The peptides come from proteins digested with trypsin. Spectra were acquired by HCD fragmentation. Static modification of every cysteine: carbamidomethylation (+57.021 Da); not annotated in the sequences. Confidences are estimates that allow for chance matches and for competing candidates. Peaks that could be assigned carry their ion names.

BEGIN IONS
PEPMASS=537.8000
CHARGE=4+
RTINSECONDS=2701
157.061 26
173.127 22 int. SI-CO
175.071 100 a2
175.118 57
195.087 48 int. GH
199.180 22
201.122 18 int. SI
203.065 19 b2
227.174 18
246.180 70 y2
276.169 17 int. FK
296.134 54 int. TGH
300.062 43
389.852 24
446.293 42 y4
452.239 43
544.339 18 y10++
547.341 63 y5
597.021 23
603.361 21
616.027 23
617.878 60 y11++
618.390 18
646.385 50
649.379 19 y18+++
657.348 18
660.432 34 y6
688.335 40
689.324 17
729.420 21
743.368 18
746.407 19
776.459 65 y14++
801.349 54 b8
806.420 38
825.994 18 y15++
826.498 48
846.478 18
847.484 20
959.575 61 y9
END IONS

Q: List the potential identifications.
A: DSTGHVGFIFKNGKITSIVK
Estimated confidence: 99%

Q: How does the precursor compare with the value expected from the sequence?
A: The calculated m/z comes out at 537.8007, for an error of -1.4 ppm.

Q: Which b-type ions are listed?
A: b2 and b8.

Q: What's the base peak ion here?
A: The ion a2 gives the peak at m/z 175.071; it corresponds to the first 2 residues (DS), charge 1+, minus CO.

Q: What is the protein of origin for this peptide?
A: Syntenin-1 (SDCBP, O00560), residues 204 to 223.